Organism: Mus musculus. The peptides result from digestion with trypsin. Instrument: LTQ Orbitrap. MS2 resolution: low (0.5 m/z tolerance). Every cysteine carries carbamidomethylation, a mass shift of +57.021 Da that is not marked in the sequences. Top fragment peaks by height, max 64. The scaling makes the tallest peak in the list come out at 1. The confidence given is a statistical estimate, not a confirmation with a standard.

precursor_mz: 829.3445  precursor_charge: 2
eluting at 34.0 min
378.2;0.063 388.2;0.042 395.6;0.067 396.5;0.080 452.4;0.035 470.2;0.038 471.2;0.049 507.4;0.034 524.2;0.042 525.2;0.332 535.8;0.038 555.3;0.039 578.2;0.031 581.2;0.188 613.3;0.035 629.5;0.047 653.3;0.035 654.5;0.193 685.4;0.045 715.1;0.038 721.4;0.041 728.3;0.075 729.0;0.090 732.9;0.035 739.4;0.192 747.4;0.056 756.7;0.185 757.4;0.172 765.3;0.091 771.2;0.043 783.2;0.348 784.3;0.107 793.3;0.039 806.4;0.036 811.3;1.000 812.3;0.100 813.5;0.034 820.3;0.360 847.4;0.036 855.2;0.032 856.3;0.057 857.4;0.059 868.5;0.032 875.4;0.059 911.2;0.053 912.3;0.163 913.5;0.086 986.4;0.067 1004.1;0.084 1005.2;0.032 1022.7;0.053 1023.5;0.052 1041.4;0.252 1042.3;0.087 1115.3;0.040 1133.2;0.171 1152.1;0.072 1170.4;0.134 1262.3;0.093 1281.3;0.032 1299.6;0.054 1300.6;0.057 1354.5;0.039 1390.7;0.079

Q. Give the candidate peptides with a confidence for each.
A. AGTEEEEEEEEQSR[Label:13C(6)]
Confidence: high

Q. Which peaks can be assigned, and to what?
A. y4 525.2 | y5 654.5 | y6 783.2 | y7 912.3 | y8 1041.4 | y9 1170.4 | y10 1299.6 | b8 875.4 | b9 1004.1 | b10 1133.2 | b11 1262.3 | y3-H2O 378.2 | y8-H2O 1023.5 | y10-H2O 1281.3 | b5-H2O 470.2 | b7-H2O 728.3 | b9-H2O 986.4 | b10-H2O 1115.3 | y6-H2O or y12++ 765.3 | prec-H2O++ 820.3 | y6 iso1 784.3 | y7 iso1 913.5 | b9 iso1 1005.2 | y8 iso1 1042.3

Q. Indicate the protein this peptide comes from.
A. Proteasome assembly chaperone 1 (Psmg1, Q9JK23), residues 16 to 29.

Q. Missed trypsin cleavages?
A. Missed sites: 0.

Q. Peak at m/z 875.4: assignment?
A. That's b8 at m/z 875.4, in other words the first 8 residues (AGTEEEEE), charge 1+.